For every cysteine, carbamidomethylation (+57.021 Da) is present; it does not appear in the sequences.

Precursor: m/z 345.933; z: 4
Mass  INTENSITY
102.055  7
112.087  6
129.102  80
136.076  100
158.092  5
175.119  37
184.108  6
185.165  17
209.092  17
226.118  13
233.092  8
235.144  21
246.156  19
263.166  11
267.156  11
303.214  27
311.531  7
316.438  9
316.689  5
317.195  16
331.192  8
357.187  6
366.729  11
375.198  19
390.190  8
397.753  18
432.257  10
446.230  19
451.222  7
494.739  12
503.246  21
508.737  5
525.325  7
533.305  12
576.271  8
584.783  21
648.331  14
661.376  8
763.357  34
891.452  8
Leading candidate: IVYNKDDTEKR
Estimated confidence: 99%
Share of listed intensity explained: 56%
Bonds covered: 9 of 10
Protein: Cation channel sperm-associated auxiliary subunit beta (CATSPERB, Q9H7T0)
Protein's organism: Homo sapiens
Identified fragments: 102.055 = Imm-E, 112.087 = Imm-R-NH3, 136.076 = Imm-Y, 158.092 = y1-NH3, 175.119 = y1, 185.165 = a2, 267.156 = y4^2, 303.214 = y2, 390.190 = y9^3, 432.257 = y3, 446.230 = y7^2, 494.739 = y8-NH3^2, 503.246 = y8^2, 533.305 = y4, 576.271 = y9-NH3^2, 584.783 = y9^2, 648.331 = y5, 763.357 = y6, 891.452 = y7

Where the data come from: The sample was obtained from Homo sapiens. Recorded for this sample: material: ejaculated spermatozoa. Fragmented by HCD.